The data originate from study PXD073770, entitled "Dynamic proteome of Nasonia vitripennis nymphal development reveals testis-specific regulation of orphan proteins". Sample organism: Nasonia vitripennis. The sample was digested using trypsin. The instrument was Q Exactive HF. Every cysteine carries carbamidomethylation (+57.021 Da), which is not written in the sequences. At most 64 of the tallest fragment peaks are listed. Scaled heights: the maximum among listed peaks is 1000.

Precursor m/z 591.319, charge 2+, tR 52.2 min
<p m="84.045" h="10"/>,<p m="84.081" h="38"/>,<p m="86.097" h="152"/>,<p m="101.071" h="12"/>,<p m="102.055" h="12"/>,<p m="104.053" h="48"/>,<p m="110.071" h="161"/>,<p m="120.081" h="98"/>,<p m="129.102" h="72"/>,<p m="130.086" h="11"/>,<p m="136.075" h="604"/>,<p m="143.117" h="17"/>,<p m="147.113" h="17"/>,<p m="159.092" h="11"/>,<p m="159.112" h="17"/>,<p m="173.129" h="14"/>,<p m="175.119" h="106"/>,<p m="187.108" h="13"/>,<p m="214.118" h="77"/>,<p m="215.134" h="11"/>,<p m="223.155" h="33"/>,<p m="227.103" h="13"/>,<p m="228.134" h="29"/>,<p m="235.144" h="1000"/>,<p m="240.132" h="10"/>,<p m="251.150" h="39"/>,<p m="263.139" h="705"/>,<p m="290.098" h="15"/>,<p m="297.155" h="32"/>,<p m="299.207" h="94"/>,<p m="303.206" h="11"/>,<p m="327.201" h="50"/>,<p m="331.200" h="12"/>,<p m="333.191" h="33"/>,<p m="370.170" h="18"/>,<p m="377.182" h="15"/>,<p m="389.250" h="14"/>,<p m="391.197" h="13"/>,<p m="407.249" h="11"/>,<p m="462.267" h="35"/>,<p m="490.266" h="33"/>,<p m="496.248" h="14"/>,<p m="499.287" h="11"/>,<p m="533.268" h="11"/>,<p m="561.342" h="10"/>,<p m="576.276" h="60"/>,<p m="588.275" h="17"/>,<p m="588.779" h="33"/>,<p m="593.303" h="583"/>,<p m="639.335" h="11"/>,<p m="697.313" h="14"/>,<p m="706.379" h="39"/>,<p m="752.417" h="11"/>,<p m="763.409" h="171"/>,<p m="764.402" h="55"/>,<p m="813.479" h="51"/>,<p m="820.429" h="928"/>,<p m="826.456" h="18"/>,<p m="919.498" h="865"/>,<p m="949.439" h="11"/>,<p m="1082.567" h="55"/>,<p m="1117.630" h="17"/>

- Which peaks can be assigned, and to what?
  175.119 is y1+ +R, 333.191 is y3+ +GT, 496.248 is y4+ +Y, 593.303 is y5+ +P, 297.155 is y5++, 763.409 is y7+ +GL, 820.429 is y8+ +G, 919.498 is y9+ +V, 1082.567 is y10+ +Y, 263.139 is b2+ +VY, 576.276 is y5-NH3+, 533.268 is y10-NH3++, 235.144 is a2+, 214.118 is internal VGG, 228.134 is internal GGL, 327.201 is internal VGGL, 377.182 is internal YVGG, 86.097 is imm L/I, 136.075 is imm Y

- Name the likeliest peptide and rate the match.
  VYVGGLPYGTR (high)

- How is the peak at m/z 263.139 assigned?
  The signal at m/z 263.139 is annotated b2+: the first 2 residues (VY), charge 1+.

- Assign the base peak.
  m/z 235.144 represents a2+, namely the first 2 residues (VY), charge 1+, minus CO.